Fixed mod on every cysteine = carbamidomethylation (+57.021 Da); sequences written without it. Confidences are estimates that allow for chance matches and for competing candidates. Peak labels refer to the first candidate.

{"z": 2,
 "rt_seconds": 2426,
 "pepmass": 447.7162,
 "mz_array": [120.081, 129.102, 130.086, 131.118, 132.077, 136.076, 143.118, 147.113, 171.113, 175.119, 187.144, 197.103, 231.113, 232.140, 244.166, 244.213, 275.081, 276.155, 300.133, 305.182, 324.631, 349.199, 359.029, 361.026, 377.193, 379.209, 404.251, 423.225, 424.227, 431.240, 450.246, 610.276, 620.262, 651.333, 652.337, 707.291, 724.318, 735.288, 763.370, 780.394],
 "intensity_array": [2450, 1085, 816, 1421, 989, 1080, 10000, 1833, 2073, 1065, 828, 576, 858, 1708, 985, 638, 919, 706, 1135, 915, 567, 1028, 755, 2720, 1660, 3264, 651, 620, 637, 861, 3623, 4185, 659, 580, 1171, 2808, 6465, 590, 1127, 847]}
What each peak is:
y1 +R: 175.119
y2 +G: 232.140
y3 +F: 379.209
y4 +A: 450.246
y5 +C: 610.276
y6 +N: 724.318
b2 +GL: 171.113
y6-NH3: 707.291
a2: 143.118
internal NC: 275.081
F immonium: 120.081
Rank 1: GLNCAFGR
Reliability: high
Modified residues: only the fixed ones
Error: +0.1 ppm
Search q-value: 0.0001
Measured neutral mass: 893.418 Da

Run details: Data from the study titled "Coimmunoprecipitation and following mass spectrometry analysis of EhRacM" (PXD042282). The biological material was derived from Entamoeba histolytica HM-1:IMSS. Recorded for this sample: strain: HM-1:IMSS; material: trophozoites; genotype: HA-EhRacM overexpression; treatment: DSP crosslinking; medium: BIS medium; extract: anti-HA co-immunoprecipitation eluate. Digested with trypsin. The instrument in this experiment was Orbitrap Fusion Lumos.